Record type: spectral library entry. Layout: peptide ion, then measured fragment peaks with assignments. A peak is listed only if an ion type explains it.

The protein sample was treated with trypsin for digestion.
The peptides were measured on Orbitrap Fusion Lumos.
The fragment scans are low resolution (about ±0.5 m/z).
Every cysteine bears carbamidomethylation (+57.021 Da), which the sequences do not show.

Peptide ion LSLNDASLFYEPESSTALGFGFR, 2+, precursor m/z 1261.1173
173.09 21 a2
175.12 31 y1
183.16 20 b2-H2O
201.10 21 b2
379.26 23 y3
526.11 22 y4 or b5-NH3
543.32 23 b5
582.96 61 y5
614.29 21 b6
696.36 23 y6
767.45 18 y7
854.44 16 y15++
1268.52 100 y12
1269.47 16 y12 M+1
1397.54 34 y13
1560.52 12 y14
Match probability: 0.99

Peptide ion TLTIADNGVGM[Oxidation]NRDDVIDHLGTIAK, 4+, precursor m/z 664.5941
110.18 5 Imm-H
147.18 4 y1
187.14 100 a2
197.18 3 b2-H2O
200.19 2 y2-H2O
215.21 29 b2
218.19 4 y2
298.19 9 b3-H2O
316.23 7 b3
411.24 3 b4-H2O
432.27 2 y4
489.31 7 y5
739.47 7 y7
742.96 16 y21+++
769.38 2 b8-NH3
854.42 5 y8
885.50 11 b9
967.52 2 y9
1078.58 7 y20++
Match probability: 0.99